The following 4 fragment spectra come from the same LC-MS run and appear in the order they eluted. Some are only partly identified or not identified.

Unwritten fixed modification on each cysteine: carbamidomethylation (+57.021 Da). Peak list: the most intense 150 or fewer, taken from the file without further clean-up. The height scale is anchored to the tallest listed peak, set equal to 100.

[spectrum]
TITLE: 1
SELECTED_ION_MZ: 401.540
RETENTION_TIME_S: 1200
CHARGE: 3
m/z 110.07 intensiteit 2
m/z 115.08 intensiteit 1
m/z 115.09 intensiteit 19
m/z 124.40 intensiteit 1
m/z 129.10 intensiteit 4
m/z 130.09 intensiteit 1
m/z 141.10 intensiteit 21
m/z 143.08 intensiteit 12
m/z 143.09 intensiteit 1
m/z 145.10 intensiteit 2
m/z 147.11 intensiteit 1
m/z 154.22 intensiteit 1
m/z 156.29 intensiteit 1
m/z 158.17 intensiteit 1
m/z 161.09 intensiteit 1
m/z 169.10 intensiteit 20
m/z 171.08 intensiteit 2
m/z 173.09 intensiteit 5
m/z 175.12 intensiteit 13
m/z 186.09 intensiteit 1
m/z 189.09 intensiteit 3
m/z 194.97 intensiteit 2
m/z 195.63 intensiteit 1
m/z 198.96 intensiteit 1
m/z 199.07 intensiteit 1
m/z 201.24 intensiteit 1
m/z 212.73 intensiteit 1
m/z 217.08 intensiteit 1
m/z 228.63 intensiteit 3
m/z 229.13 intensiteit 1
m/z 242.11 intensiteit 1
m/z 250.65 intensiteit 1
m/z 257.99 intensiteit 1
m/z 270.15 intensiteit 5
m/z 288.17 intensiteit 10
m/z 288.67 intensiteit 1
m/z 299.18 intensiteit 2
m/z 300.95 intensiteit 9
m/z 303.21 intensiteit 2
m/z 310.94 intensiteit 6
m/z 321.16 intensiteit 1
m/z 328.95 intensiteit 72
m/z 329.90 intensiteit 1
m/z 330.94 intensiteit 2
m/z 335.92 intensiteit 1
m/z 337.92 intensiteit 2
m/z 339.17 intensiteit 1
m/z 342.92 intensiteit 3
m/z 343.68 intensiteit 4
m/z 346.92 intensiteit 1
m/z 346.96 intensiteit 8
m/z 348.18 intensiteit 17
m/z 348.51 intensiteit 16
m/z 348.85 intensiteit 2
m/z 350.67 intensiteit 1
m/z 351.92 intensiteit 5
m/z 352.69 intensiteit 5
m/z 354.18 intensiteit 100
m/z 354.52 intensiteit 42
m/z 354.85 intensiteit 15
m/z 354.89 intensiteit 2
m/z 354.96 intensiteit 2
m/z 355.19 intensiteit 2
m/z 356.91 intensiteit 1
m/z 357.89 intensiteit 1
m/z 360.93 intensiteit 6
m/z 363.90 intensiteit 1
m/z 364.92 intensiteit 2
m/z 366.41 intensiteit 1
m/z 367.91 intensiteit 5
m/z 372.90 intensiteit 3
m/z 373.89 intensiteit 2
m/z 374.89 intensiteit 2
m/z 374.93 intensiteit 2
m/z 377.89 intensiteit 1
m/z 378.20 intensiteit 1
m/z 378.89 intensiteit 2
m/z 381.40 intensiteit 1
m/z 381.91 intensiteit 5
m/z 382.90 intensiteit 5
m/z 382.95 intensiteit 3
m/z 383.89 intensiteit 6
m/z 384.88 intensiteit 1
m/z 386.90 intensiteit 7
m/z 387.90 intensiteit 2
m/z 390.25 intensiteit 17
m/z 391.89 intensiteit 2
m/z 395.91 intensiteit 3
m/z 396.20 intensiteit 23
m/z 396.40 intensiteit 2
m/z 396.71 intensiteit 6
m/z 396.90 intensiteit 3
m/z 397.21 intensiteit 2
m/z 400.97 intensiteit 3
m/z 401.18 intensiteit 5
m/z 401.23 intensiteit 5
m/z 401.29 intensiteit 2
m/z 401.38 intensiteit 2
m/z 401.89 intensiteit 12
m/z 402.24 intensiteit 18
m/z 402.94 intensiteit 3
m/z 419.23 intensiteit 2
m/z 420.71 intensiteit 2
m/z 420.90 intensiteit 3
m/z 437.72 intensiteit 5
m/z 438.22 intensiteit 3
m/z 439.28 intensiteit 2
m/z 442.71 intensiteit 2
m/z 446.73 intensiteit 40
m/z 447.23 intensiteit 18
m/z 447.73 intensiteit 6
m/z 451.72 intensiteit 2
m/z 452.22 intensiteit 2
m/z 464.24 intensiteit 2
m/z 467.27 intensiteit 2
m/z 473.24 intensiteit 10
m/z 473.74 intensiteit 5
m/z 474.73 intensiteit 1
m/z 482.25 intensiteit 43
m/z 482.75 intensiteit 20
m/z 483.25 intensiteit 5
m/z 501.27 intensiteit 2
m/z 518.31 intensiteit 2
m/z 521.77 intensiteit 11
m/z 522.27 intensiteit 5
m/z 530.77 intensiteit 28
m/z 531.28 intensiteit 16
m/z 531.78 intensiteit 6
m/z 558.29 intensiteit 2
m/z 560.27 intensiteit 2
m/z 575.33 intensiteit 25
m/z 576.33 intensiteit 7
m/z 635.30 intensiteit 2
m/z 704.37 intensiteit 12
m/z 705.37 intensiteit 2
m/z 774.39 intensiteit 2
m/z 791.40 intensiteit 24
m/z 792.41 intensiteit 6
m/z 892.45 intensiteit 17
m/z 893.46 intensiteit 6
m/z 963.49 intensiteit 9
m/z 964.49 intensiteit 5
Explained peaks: 175.12 is y_1; 303.21 is y_2; 390.25 is y_3; 195.63 is y_3²⁺; 518.31 is y_4; 575.33 is y_5; 288.17 is y_5²⁺; 704.37 is y_6; 352.69 is y_6²⁺; 791.40 is y_7; 396.20 is y_7²⁺; 892.45 is y_8; 446.73 is y_8²⁺; 963.49 is y_9; 482.25 is y_9²⁺; 530.77 is y_10²⁺; 354.18 is y_10³⁺; 143.08 is b_2; 250.65 is y_4-H2O²⁺; 558.29 is y_5-NH3; 343.68 is y_6-H2O²⁺; 437.72 is y_8-H2O²⁺; 473.24 is y_9-H2O²⁺; 521.77 is y_10-H2O²⁺; 115.09 is a_2; 141.10 is int AP-CO; 145.10 is int AT-CO; 161.09 is int TS-CO; 169.10 is int AP; 171.08 is int TS-H2O; 173.09 is int AT; 186.09 is int GQ; 189.09 is int TS; 199.07 is int SE-H2O; 217.08 is int SE; 270.15 is int PAT; 288.67 is y_5²⁺ M+1; 354.52 is y_10³⁺ M+1; 354.85 is y_10³⁺ M+2; 355.19 is y_10³⁺ M+3; 396.71 is y_7²⁺ M+1; 397.21 is y_7²⁺ M+2; 447.23 is y_8²⁺ M+1; 447.73 is y_8²⁺ M+2; 473.74 is y_9-H2O²⁺ M+1; 482.75 is y_9²⁺ M+1; 483.25 is y_9²⁺ M+2; 522.27 is y_10-H2O²⁺ M+1; 531.28 is y_10²⁺ M+1; 531.78 is y_10²⁺ M+2; 576.33 is y_5 M+1; 705.37 is y_6 M+1; 792.41 is y_7 M+1; 893.46 is y_8 M+1; 964.49 is y_9 M+1
Peptide call: AAPATSEGQSKR
Confidence: 90%
Intensity explained: 67%; Backbone bonds with an ion: 10 of 11

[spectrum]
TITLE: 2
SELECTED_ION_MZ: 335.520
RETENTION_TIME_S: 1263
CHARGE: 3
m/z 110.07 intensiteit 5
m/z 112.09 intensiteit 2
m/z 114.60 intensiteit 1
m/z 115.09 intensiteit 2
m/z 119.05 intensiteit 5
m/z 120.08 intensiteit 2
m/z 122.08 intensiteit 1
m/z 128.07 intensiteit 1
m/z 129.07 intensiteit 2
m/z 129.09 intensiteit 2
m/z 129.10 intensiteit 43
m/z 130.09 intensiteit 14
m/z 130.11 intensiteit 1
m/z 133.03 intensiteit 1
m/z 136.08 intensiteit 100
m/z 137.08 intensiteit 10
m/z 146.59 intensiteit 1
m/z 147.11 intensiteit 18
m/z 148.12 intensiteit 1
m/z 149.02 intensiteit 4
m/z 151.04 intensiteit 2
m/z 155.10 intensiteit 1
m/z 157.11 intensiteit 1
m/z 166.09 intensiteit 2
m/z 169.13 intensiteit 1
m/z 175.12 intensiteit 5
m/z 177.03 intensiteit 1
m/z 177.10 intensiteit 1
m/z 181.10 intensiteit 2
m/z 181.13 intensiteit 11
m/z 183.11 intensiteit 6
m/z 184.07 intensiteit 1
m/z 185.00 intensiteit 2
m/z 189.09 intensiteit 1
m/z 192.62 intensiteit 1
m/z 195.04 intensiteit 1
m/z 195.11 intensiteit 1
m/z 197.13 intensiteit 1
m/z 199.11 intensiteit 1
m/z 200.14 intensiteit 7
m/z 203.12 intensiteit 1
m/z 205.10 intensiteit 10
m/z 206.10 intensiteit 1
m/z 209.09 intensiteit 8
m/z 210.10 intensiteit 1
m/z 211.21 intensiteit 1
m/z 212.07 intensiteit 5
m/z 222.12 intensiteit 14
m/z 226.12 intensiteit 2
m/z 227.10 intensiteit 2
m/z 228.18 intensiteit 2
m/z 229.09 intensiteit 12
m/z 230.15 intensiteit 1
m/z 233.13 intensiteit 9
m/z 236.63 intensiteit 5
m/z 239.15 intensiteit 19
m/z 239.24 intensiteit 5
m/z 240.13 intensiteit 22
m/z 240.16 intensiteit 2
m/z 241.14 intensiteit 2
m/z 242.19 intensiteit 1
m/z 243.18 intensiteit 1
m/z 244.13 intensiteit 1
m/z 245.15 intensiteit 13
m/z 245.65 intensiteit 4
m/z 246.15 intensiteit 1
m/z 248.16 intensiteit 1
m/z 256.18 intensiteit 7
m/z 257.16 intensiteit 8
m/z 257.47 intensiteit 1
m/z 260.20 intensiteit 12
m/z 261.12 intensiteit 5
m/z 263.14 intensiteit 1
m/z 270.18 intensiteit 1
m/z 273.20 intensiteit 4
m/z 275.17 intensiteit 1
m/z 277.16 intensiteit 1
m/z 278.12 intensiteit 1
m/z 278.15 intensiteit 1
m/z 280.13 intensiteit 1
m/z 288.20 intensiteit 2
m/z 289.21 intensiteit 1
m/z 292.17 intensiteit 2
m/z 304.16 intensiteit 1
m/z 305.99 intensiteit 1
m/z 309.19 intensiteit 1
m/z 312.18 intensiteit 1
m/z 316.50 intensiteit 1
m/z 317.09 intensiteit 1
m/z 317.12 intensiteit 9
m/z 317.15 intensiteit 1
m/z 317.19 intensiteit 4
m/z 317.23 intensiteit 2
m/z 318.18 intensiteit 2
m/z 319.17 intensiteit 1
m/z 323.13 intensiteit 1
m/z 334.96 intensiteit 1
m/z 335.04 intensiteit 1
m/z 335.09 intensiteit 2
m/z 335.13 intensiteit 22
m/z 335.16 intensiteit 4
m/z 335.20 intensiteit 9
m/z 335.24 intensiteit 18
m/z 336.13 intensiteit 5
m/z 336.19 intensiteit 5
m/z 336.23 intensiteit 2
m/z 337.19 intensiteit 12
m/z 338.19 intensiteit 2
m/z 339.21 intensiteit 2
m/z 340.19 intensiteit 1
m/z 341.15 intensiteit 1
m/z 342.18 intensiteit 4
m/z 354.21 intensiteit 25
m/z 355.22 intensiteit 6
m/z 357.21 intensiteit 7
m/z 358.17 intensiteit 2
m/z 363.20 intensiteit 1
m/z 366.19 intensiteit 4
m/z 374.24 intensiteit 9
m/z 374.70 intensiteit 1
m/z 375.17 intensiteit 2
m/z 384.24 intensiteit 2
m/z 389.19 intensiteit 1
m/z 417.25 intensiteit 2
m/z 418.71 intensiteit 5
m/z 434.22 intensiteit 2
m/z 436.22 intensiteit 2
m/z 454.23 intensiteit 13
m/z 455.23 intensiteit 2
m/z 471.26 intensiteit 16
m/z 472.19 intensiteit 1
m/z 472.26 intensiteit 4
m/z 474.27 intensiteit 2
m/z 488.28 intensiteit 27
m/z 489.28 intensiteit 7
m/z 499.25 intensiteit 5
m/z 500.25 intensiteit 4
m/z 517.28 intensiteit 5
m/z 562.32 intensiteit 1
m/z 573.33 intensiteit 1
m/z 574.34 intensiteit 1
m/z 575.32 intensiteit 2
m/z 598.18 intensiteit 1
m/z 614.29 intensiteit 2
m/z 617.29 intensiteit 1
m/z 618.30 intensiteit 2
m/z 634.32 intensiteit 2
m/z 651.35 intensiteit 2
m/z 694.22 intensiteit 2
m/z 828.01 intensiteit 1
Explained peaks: 147.11 is y_1; 260.20 is y_2; 374.24 is y_3; 488.28 is y_4; 651.35 is y_5; 374.70 is y_6²⁺; 257.16 is b_2; 354.21 is b_3; 517.28 is b_4; 129.10 is y_1-H2O; 130.09 is y_1-NH3; 242.19 is y_2-H2O; 357.21 is y_3-NH3; 471.26 is y_4-NH3; 634.32 is y_5-NH3; 366.19 is y_6-NH3²⁺; 239.15 is b_2-H2O; 240.13 is b_2-NH3; 120.08 is b_2-H2O²⁺; 337.19 is b_3-NH3; 614.29 is b_5-NH3; 489.28 is a_4; 226.12 is int QP; 229.09 is int NN; 233.13 is int PY-CO; 261.12 is int PY; 278.12 is int YN; 342.18 is int NNL; 375.17 is int PYN; 389.19 is int QPY; 136.08 is Y immonium; 130.11 is y_1-H2O M+1; 137.08 is Y immonium M+1; 148.12 is y_1 M+1; 240.16 is b_2-H2O M+1; 241.14 is b_2-NH3 M+1; 338.19 is b_3-NH3 M+1; 355.22 is b_3 M+1; 472.26 is y_4-NH3 M+1
Peptide call: KQPYNNLK
Confidence: 90%
Intensity explained: 56%; Backbone bonds with an ion: 6 of 7

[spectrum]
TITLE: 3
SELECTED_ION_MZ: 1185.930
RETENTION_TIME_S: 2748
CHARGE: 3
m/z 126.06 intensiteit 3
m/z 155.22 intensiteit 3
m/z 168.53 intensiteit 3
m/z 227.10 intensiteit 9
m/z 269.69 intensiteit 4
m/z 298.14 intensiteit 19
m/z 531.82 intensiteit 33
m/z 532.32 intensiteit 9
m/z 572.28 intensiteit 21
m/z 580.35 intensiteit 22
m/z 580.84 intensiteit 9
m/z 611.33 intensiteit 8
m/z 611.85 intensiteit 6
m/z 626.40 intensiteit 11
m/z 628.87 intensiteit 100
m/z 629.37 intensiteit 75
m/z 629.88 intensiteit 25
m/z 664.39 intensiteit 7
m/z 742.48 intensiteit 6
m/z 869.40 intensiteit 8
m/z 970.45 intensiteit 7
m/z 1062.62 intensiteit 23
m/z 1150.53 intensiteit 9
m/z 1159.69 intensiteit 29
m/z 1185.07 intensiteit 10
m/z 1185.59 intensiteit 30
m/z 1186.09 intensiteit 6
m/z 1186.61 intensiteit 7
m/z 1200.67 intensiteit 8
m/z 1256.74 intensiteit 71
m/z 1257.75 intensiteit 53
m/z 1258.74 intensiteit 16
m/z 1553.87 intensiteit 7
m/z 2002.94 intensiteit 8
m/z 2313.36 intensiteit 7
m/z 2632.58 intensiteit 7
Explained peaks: 626.40 is y_6; 1062.62 is y_10; 531.82 is y_10²⁺; 1159.69 is y_11; 580.35 is y_11²⁺; 1256.74 is y_12; 628.87 is y_12²⁺; 664.39 is y_13²⁺; 1553.87 is y_15; 572.28 is b_5; 869.40 is b_8; 970.45 is b_9; 1185.59 is precursor³⁺; 227.10 is int PE; 298.14 is int PEA; 532.32 is y_10²⁺ M+1; 580.84 is y_11²⁺ M+1; 629.37 is y_12²⁺ M+1; 629.88 is y_12²⁺ M+2; 1257.75 is y_12 M+1; 1258.74 is y_12 M+2
Peptide call: RNAETPEATTQQETDTDLPEAPPPPLEPAVIAR isolated at M+1
Confidence: 85%
Not ruled out: none of these (prob. 15%)
Intensity explained: 86%; Backbone bonds with an ion: 9 of 32

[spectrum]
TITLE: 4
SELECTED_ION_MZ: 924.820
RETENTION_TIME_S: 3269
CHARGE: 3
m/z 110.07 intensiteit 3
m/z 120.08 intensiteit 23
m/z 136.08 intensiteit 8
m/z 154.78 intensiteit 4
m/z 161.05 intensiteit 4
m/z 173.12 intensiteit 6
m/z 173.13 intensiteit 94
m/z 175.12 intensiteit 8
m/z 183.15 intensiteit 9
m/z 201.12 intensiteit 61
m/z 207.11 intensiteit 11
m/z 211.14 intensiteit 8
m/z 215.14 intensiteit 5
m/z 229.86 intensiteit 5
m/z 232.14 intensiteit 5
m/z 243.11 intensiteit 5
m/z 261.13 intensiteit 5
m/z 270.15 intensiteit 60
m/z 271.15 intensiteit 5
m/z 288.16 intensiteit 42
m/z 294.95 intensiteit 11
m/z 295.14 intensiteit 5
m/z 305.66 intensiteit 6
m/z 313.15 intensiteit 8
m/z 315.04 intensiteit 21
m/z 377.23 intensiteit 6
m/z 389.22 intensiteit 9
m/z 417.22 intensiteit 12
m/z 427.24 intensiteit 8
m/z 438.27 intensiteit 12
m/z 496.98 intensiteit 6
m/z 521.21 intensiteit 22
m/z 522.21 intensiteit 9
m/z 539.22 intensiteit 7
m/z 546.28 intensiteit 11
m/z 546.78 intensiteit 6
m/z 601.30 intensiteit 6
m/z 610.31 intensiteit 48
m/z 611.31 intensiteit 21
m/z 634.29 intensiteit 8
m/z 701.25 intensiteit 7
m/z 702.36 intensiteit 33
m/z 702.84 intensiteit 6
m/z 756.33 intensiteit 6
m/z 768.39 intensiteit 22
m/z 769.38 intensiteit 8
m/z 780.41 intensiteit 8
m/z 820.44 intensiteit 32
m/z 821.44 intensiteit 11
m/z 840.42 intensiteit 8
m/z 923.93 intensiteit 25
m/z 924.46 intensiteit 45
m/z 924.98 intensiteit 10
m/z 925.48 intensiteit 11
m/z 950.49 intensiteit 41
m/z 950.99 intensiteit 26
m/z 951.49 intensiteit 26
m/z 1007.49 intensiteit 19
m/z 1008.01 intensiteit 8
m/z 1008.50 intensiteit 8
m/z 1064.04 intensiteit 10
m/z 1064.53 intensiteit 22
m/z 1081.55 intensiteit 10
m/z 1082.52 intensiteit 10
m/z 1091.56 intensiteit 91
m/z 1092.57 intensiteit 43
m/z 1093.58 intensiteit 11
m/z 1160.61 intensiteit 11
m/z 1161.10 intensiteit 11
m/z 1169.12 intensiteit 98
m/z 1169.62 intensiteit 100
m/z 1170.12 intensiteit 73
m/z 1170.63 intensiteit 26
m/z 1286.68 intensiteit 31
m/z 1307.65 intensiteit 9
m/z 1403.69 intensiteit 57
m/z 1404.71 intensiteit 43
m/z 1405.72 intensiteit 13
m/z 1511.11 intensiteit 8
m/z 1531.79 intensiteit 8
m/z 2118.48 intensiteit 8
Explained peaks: 175.12 is y_1; 232.14 is y_2; 610.31 is y_6; 305.66 is y_6²⁺; 820.44 is y_8; 1091.56 is y_11; 546.28 is y_11²⁺; 1403.69 is y_14; 702.36 is y_14²⁺; 950.49 is y_19²⁺; 1007.49 is y_20²⁺; 1064.04 is y_21²⁺; 1169.12 is y_23²⁺; 201.12 is b_2; 288.16 is b_3; 601.30 is y_12-H2O²⁺; 1160.61 is y_23-NH3²⁺; 270.15 is b_3-H2O; 417.22 is b_4-H2O; 173.13 is a_2; 183.15 is int PI-CO; 211.14 is int PI; 295.14 is int SQP-H2O; 313.15 is int SQP; 438.27 is int PILN; 110.07 is H immonium; 120.08 is F immonium; 271.15 is b_3-H2O M+1; 546.78 is y_11²⁺ M+1; 611.31 is y_6 M+1; 821.44 is y_8 M+1; 950.99 is y_19²⁺ M+1; 951.49 is y_19²⁺ M+2; 1092.57 is y_11 M+1; 1093.58 is y_11 M+2; 1169.62 is y_23²⁺ M+1; 1170.12 is y_23²⁺ M+2; 1170.63 is y_23²⁺ M+3
Peptide call: SLSFPILNPALSQPSQPSSPLPGSHGR isolated at M+1
Confidence: 70%
Not ruled out: SLSFPILN[+0.9840]PALSQPSQPSSPLPGSHGR (prob. 15%)

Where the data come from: Organism of origin: Homo sapiens. Digestion: trypsin. The technique used to fragment the peptides was HCD.